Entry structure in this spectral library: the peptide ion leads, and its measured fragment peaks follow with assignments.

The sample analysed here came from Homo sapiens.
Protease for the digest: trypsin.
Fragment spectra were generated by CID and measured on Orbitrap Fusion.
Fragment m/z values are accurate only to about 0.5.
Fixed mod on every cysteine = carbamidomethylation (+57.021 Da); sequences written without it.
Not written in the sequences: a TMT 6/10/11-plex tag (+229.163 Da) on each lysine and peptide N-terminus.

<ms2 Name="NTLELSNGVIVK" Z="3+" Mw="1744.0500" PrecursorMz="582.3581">
<mz_array>230.2 294.8 371.6 376.3 377.3 436.3 445.9 464.3 471.4 475.4 476.5 482.3 490.8 492.6 508.5 520.9 526.2 529.7 530.4 533.0 539.0 547.3 548.3 552.3 553.1 556.7 558.3 560.1 561.4 562.7 564.5 565.5 567.2 568.0 568.7 569.6 570.8 572.3 573.7 576.4 588.5 589.5 627.4 635.8 636.5 640.0 649.4 651.4 663.0 666.2 677.1 685.2 686.0 687.5 688.3 699.5 700.4 718.0 723.9 742.4 800.4 801.6 1058.3 1158.3</mz_array>
<intensity_array>64 79 170 892 193 50 52 69 81 999 304 75 123 61 64 64 258 832 703 158 50 179 55 58 56 480 82 64 165 77 117 586 92 68 103 82 895 161 429 85 714 233 339 999 926 70 58 51 62 57 79 458 739 110 69 54 79 67 122 58 156 119 101 57</intensity_array>
<label>"" "y3(2+)" "" "y1" "y1 M+1" "" "" "y7-H2O(2+)" "" "y2" "y2 M+1" "" "" "" "" "" "" "b8(2+) or y8(2+)" "" "" "" "" "" "" "" "" "b3" "" "" "" "" "" "" "" "" "" "" "" "" "prec-H2O(3+)" "y3" "y3 M+1" "" "b10(2+)" "" "" "" "" "" "" "" "b11(2+)" "" "y4 or b4" "" "" "" "" "" "" "b5" "" "" ""</label>
</ms2>
Confidence: very high, 99%

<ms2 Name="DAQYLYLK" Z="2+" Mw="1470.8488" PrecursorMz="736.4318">
<mz_array>230.3 345.2 376.3 377.2 388.4 416.3 447.4 489.4 542.5 544.5 548.4 586.4 603.4 652.6 658.5 659.4 676.4 677.5 679.3 682.9 686.7 700.3 701.6 704.5 705.7 707.4 709.3 710.5 713.4 715.0 716.6 718.7 719.9 721.0 722.0 723.2 724.7 727.6 765.5 766.5 775.4 788.6 792.4 820.5 827.7 871.8 881.0 907.0 907.9 916.1 928.6 983.7 1056.4 1096.2 1097.2 1101.2 1102.2 1127.4 1242.4 1313.5 1314.5 1315.5 1316.5 1317.6</mz_array>
<intensity_array>135 301 752 128 105 153 341 317 185 489 245 125 151 690 192 124 319 156 183 95 154 137 711 241 132 462 170 269 158 370 999 284 155 155 215 104 763 716 466 362 157 101 96 612 131 283 773 581 313 212 562 576 134 243 94 130 139 238 158 209 390 212 319 323</intensity_array>
<label>"" "b1" "y1" "y1 M+1" "a2" "b2" "" "y2" "" "" "" "" "" "y3" "" "" "" "" "" "" "" "" "" "" "" "b4" "" "" "" "" "" "" "" "" "" "" "" "prec-H2O(2+)" "y4" "" "" "" "" "b5" "" "" "" "" "" "" "y5" "b6" "" "" "" "" "" "" "" "" "" "" "" ""</label>
</ms2>
Confidence: very high, 99%

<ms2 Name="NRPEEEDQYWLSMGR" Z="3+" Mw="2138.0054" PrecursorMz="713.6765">
<mz_array>230.4 376.3 450.2 492.8 501.8 514.6 535.0 539.4 543.8 550.4 563.3 578.2 600.4 603.9 605.5 610.5 612.9 614.4 615.4 626.9 644.4 658.3 660.3 664.3 669.5 678.5 680.3 681.9 685.3 686.5 687.6 689.4 691.2 692.3 693.7 695.8 697.6 698.5 699.4 700.9 702.1 704.6 749.3 756.4 765.4 775.0 788.6 791.9 800.9 845.3 888.7 912.2 955.4 982.4 991.0 991.8 992.8 1040.7 1068.2 1267.4 1268.4 1269.4 1270.3 1271.3</mz_array>
<intensity_array>60 106 71 83 68 62 160 102 87 665 111 62 105 79 61 94 98 168 145 56 131 239 64 75 182 156 138 999 60 77 107 103 160 219 87 331 77 73 94 89 102 360 145 64 132 73 74 62 71 87 64 78 77 91 178 134 224 283 60 58 82 108 91 94</intensity_array>
<label>"" "" "y4" "b6(2+)" "" "" "" "" "" "b7(2+)" "y5" "y9(2+)" "" "" "b8-H2O(2+)" "" "" "b8(2+)" "" "" "" "" "" "" "" "" "" "" "" "" "" "" "" "" "" "b9(2+)" "" "" "" "" "" "" "y6" "" "" "" "" "" "" "b11(2+)" "" "" "" "" "" "" "" "y8" "" "" "" "" "" ""</label>
</ms2>
Confidence: very high, 99%

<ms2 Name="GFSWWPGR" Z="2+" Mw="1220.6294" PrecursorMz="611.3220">
<mz_array>230.2 312.2 329.2 355.0 356.0 376.2 406.2 417.3 434.5 500.5 513.2 515.3 518.2 521.3 537.3 546.2 560.3 561.4 562.3 565.2 566.9 570.3 575.3 576.2 578.9 579.6 581.3 584.3 585.5 587.7 590.1 593.3 594.2 595.3 596.5 597.6 599.1 600.0 602.1 602.7 605.4 671.6 679.3 701.4 705.3 707.3 708.4 729.2 751.0 769.0 788.2 794.5 806.4 865.3 893.5 935.2 992.1 1047.2 1048.4 1063.2 1064.2 1065.2 1066.3 1067.2</mz_array>
<intensity_array>102 285 237 120 126 137 99 215 104 74 75 130 71 152 144 74 72 130 116 79 150 128 119 147 269 168 104 83 71 91 218 194 150 210 226 79 161 215 260 263 72 98 134 116 92 448 98 95 345 77 142 121 300 275 999 104 115 180 80 140 364 333 168 233</intensity_array>
<label>"" "y3-NH3" "y3" "" "" "" "a2" "" "" "" "" "y4" "" "b3" "" "" "" "" "" "" "" "" "" "" "" "" "" "" "" "" "" "" "" "" "" "" "" "" "" "" "" "" "a4" "y5" "" "b4" "b4 M+1" "" "" "" "" "" "" "" "b5" "" "" "" "" "" "" "" "" ""</label>
</ms2>
Confidence: very high, 99%